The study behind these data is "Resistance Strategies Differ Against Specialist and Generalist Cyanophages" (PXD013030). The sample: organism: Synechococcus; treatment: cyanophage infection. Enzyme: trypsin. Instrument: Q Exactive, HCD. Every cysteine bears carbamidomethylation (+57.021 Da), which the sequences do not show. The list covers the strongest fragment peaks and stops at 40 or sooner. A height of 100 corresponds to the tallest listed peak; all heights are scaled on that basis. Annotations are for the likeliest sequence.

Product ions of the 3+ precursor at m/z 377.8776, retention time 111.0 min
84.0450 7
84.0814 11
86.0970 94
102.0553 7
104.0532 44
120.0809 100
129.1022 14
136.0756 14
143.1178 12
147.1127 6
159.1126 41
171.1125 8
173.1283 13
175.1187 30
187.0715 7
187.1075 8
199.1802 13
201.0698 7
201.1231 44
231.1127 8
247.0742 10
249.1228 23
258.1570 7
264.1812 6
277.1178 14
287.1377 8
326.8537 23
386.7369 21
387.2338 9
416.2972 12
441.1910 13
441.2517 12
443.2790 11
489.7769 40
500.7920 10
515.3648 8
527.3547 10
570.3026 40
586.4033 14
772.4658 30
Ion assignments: 84.0450 imm(E-H2O) | 84.0814 imm(K-NH3) | 86.0970 imm(L/I) | 102.0553 imm(E) | 104.0532 imm(M) | 175.1187 y1+ | 247.0742 b2+ | 386.7369 y7++ | 416.2972 y3+ | 443.2790 y8++ | 500.7920 y9++ | 515.3648 y4+ | 586.4033 y5+ | 772.4658 y7+
Ranked matches:
1) MDIGEAVLKR: almost certain, 99%
Explained intensity: 38%
Observed mass: 1130.611 Da